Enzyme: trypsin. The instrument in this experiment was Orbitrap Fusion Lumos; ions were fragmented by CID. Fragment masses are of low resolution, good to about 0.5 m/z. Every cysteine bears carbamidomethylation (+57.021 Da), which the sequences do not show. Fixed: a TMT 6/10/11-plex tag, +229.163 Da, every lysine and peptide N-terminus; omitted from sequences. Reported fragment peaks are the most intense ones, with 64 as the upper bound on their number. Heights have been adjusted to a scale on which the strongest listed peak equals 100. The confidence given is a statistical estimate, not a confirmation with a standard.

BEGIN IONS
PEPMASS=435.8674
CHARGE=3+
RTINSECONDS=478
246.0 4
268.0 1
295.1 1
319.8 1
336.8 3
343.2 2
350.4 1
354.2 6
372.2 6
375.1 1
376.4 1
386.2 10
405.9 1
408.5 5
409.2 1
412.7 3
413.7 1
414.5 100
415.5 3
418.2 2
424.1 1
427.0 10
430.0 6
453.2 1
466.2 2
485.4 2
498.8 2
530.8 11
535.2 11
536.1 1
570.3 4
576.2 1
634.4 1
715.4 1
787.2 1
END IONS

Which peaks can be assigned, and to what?
246.0 is y2+; 336.8 is y5++; 386.2 is b4++; 430.0 is p-H2O+++; 530.8 is b6++; 535.2 is y4+; 536.1 is y4+ isotope

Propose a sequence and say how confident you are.
QM[+15.9949]EHCEAR (strong, 95%)

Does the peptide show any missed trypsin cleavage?
None were missed.

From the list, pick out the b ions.
b4 and b6.